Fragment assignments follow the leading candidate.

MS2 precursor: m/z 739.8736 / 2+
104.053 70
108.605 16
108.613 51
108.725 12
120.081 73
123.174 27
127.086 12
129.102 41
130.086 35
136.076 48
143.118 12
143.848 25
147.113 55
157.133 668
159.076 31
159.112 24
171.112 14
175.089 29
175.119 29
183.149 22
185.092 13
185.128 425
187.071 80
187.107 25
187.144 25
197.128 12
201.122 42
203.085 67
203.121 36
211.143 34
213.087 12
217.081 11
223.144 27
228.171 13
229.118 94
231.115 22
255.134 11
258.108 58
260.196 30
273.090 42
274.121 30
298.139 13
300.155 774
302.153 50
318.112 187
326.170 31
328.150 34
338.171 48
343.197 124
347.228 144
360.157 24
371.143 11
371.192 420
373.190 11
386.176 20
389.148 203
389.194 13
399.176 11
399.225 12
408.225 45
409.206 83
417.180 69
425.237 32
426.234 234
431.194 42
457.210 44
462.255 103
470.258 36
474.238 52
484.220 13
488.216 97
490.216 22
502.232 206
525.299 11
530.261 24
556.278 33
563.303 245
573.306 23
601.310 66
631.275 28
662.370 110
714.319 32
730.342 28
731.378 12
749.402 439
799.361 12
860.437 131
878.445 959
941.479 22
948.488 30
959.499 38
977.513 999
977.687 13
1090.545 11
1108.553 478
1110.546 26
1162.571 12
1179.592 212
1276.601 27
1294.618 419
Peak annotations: y9 at 977.513; y8 at 878.445; b3 at 300.155; a2 at 157.133; y10 at 1108.553; b2 at 185.128; b4 at 371.192; y12 at 1294.618; y5 at 563.303; y11 at 1179.592; b5 at 502.232; int. DAM at 318.112; y3 at 347.228; y8-H2O at 860.437; a4 at 343.197; y6 at 662.370; y4 at 462.255; int. LD at 229.118; int. DA at 187.071; Imm-M at 104.053; int. DAMV at 417.180; int. AM at 203.085; y1 at 147.113; a5 at 474.238; int. AMV at 302.153; int. TV at 201.122; int. LDAM at 431.194; y1-H2O at 129.102; y9-H2O at 959.499; int. MV-CO at 203.121; y1-NH3 at 130.086; int. DA-CO at 159.076; y2 at 260.196; int. AM-CO at 175.089; y12-H2O at 1276.601; int. MV at 231.115; b5-H2O at 484.220; y11-NH3 at 1162.571; b8-H2O at 799.361; y10-H2O at 1090.545; int. DT at 217.081
Candidate peptides:
  ALDAMVDTVTDSLK [0.99]
Calculated monoisotopic mass: 1477.7334 Da
Share of listed intensity explained: 75%
Observed mass: 1477.733 Da
Residues whose order the peaks leave open: A1-L2, D7-T8

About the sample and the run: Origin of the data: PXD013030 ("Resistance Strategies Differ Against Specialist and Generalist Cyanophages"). The sample: organism: Synechococcus; treatment: cyanophage infection. Proteins were digested with trypsin. Fragmentation was carried out by HCD, with Q Exactive as the instrument.